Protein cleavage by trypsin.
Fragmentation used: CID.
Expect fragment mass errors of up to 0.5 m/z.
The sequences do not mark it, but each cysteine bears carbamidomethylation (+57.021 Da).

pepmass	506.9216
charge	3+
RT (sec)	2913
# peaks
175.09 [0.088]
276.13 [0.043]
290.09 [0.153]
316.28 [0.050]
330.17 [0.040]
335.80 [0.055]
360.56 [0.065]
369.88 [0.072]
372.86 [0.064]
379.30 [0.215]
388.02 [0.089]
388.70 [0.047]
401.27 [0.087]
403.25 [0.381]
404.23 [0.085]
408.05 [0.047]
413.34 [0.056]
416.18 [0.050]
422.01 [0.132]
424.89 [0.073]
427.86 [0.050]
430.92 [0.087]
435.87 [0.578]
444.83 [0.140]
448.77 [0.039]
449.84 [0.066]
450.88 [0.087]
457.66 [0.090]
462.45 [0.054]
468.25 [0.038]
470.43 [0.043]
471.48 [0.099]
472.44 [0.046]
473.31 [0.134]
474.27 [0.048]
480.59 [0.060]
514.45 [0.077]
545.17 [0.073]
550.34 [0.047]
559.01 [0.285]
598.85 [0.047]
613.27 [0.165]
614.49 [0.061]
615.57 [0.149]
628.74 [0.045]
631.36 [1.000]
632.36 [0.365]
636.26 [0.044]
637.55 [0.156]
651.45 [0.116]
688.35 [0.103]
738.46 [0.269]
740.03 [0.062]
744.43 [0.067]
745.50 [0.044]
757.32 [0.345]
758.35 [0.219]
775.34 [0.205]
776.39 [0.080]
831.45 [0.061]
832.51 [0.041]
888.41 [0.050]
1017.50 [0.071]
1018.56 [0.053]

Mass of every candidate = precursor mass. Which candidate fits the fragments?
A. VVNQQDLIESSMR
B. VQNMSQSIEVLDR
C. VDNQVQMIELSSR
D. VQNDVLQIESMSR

Answer B: VQNMSQSIEVLDR. Matched b and y fragment ions: 2 for A, 15 for B, 3 for C and 3 for D.

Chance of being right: 99%
Fragment annotation:
175.09	y1
290.09	y2
403.25	y3
631.36	y5
316.28	y5++
744.43	y6
372.86	y6++
831.45	y7
416.18	y7++
473.31	b4
688.35	b6
775.34	b7
388.02	b7++
888.41	b8
444.83	b8++
1017.50	b9
559.01	b10++
615.57	b11++
613.27	y5-H2O
471.48	y8-H2O++
637.55	y11-H2O++
757.32	b7-H2O
379.30	b7-H2O++
435.87	b8-H2O++
404.23	y3 iso1
474.27	b4 iso1
632.36	y5 iso1
758.35	b7-H2O iso1
776.39	b7 iso1
832.51	y7 iso1
1018.56	b9 iso1